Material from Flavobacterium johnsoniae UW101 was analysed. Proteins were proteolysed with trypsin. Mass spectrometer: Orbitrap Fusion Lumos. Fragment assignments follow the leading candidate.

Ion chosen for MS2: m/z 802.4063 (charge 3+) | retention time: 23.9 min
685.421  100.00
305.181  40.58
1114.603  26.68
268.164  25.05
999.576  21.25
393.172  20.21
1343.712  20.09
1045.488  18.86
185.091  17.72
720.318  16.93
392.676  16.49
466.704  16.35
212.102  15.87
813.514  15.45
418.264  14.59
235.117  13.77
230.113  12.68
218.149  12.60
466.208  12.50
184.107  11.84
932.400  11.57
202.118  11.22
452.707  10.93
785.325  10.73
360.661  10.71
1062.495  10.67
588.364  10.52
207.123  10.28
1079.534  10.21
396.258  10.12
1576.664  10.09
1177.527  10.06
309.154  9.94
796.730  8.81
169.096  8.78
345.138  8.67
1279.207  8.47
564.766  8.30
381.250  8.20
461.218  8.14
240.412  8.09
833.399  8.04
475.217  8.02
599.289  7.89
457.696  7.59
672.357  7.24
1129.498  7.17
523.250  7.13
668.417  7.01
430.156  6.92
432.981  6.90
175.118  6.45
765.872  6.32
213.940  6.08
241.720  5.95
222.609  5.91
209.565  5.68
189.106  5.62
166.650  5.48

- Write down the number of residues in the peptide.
  Number of residues: 22.

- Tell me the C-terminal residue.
  Lysine (K).

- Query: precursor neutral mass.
  By the relation M = (m/z − 1.00728) × 3, M is 2404.197 Da.

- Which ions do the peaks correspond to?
  218.149 y2 +AK
305.181 y3 +S
418.264 y4 +I
588.364 y6 +AV
685.421 y7 +P
813.514 y8 +K
999.576 y10 +GE
1114.603 y11 +D
1343.712 y13 +TQ
672.357 y13++
230.113 b2 +QT
475.217 b8++
1062.495 b9 +I
1079.534 y20-H2O++
212.102 b2-H2O
309.154 b3-H2O
785.325 b7-NH3
392.676 b7-H2O++
393.172 b7-NH3++
932.400 b8-NH3
466.208 b8-H2O++
466.704 b8-NH3++
1045.488 b9-NH3
523.250 b9-NH3++
202.118 a2
796.730 parent-NH3+++
169.096 internal PA
207.123 internal PH-CO
235.117 internal PH
268.164 internal PAV
345.138 internal TQD
381.250 internal PAVI
396.258 internal KPAV
430.156 internal QDGE
720.318 internal PHSHNF

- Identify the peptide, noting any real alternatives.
  QTPHSHNFITQDGEKPAVISAK (confidence 0.99)

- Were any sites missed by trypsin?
  There are none.

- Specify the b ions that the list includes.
  b2, b8 and b9.

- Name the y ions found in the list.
  y2, y3, y4, y6, y7, y8, y10, y11 and y13.